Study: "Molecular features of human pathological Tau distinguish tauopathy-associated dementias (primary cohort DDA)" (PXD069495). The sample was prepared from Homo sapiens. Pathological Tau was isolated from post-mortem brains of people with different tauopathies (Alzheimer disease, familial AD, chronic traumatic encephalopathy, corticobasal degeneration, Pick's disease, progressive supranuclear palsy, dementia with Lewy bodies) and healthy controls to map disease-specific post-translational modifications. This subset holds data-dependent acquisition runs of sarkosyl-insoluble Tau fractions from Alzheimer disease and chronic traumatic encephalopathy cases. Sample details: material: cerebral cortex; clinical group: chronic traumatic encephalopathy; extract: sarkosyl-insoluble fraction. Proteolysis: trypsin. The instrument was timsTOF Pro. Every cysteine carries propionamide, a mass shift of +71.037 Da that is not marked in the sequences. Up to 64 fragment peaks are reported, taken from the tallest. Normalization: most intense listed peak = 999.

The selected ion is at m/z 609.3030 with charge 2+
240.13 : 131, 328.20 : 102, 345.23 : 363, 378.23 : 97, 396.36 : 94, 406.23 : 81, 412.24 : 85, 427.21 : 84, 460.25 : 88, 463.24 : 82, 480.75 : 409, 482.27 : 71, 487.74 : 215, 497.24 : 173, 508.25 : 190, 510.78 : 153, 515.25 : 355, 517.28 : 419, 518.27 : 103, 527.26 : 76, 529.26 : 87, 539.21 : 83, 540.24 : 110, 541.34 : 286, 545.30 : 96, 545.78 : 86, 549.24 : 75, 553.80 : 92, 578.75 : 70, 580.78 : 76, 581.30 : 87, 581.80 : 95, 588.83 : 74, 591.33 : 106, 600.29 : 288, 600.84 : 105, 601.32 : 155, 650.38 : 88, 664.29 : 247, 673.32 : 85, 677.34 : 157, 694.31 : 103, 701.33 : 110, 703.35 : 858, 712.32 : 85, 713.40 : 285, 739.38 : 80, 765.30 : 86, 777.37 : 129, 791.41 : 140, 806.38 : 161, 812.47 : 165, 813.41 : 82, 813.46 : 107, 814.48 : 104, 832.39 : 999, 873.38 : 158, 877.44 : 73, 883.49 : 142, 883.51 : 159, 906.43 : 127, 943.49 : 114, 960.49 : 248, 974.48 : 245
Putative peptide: GAEKEWGDGIR
Posterior probability: 0.99
Precursor mass error: +6.4 ppm
Backbone bonds with an ion: 7 of 10
Residues whose order the peaks leave open: A2-E3, G9-R11
Assignments:
ion	m/z
y3-NH3	328.20
y3	345.23
y4	460.25
y8++	480.75
b5-H2O	497.24
b5	515.25
y5	517.28
y10++	580.78
precursor-H2O++	600.29
b6	701.33
y6	703.35
y7	832.39
b8	873.38
y8	960.49